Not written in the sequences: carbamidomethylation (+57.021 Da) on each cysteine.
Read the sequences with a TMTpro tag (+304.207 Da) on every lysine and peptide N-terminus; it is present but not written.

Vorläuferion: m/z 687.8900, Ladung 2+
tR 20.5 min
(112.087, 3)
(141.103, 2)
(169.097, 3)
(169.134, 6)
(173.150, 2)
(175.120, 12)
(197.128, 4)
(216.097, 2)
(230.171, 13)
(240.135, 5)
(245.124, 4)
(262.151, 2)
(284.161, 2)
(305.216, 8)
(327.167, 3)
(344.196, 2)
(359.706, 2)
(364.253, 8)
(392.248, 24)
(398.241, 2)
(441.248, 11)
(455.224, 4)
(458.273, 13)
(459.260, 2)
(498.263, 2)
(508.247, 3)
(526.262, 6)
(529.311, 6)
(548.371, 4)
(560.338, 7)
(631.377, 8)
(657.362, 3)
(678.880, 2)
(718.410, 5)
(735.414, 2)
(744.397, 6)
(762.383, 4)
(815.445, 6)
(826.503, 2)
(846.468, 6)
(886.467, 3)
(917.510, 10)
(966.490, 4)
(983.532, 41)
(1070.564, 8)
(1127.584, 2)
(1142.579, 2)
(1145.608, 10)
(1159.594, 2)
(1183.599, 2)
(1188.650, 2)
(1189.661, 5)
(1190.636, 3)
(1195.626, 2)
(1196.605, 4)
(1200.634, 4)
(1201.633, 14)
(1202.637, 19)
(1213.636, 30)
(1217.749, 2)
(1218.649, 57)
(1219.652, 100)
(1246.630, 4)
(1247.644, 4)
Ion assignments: R-NH3 immonium (112.09); y1 (175.12); int. PAA (240.14); y2-NH3 (245.12); y2 (262.15); int. PVS (284.16); whole tag (305.22); int. PAAS (327.17); y3-NH3 (344.20); a1 (364.25); b1 (392.25); y4-NH3 (441.25); int. PAASQ (455.22); y4 (458.27); int. PAASQA (526.26); y5 (529.31); b3 (560.34); b4 (631.38); y6 (657.36); p-H2O++ (678.88); b5 (718.41); y7 (744.40); y8 (815.45); b6 (846.47); y9 (886.47); b7 (917.51); y10 (983.53)
Peptide: SPAASQAPVSR, probability 0.99
Matched intensity: 38% | Bond coverage: 9 of 10 | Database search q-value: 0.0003 | Organism: Mus musculus | Order taken from the database: P8-V9

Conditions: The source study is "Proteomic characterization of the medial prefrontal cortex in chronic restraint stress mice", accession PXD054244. Sample organism: Mus musculus. The sample: material: medial prefrontal cortex. The peptides result from digestion with trypsin. Data were collected on Orbitrap Fusion Lumos.